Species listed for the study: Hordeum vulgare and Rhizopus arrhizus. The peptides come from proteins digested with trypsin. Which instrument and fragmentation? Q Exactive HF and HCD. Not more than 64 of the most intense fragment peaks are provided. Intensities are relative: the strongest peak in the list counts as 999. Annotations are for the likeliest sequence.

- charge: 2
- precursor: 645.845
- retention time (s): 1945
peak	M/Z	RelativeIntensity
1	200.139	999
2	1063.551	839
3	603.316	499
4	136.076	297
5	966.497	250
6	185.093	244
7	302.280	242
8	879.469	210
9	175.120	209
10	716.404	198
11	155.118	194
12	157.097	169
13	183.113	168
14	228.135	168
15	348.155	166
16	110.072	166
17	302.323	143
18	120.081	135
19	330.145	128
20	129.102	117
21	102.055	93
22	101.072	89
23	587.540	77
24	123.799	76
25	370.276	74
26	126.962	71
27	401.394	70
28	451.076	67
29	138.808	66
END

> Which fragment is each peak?
a2: 200.139
y10: 1063.551
y6: 603.316
immonium Y: 136.076
y9: 966.497
int. PS: 185.093
y8: 879.469
y1: 175.120
y7: 716.404
int. PS-CO: 157.097
b2: 228.135
int. PSY: 348.155
int. PSY-H2O: 330.145

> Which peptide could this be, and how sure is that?
NLPSYLGNSIGR
Reliability: confident, 99%

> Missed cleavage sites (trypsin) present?
No site was missed.